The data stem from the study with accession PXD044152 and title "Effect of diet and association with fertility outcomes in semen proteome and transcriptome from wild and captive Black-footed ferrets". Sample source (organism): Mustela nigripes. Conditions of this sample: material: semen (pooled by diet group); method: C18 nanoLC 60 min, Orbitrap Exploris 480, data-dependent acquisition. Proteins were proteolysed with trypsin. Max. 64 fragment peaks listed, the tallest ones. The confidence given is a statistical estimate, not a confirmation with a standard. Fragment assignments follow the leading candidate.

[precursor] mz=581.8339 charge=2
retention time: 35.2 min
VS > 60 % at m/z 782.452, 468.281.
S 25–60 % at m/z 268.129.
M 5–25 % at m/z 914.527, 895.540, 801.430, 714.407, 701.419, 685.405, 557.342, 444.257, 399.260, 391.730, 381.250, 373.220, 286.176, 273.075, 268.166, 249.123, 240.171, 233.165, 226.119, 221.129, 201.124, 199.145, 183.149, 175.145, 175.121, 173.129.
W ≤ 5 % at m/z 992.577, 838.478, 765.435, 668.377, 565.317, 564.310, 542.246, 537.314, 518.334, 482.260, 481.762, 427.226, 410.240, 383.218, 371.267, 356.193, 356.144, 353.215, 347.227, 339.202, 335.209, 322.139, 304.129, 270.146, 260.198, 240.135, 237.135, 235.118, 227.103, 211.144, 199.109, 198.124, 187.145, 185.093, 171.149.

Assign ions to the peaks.
y1 +R: 175.121
y3 +PT: 373.220
y4 +A: 444.257
y5 +L: 557.342
y6 +Q: 685.405
y7 +P: 782.452
y7²⁺: 391.730
y8 +L: 895.540
b3 +(ac)-AGP: 268.129
y3-NH3: 356.193
y4-NH3: 427.226
y6-NH3: 668.377
y7-NH3: 765.435
y7-NH3²⁺: 383.218
a3: 240.135
GPL internal: 268.166
APT internal: 270.146
LPQ internal: 339.202
PQLA internal: 410.240

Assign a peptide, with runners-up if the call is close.
(ac)-AGPLPQLAPTR 99%

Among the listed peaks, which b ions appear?
b3.

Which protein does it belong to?
SIGLEC family like 1 (SIGLECL1, M3XQT5, Mustela putorius), residues 2 to 12.

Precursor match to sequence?
Taking 581.8326 as the calculated m/z, the error equals +2.3 ppm.

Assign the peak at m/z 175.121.
m/z 175.121 is y1: the last residue (R), charge 1+.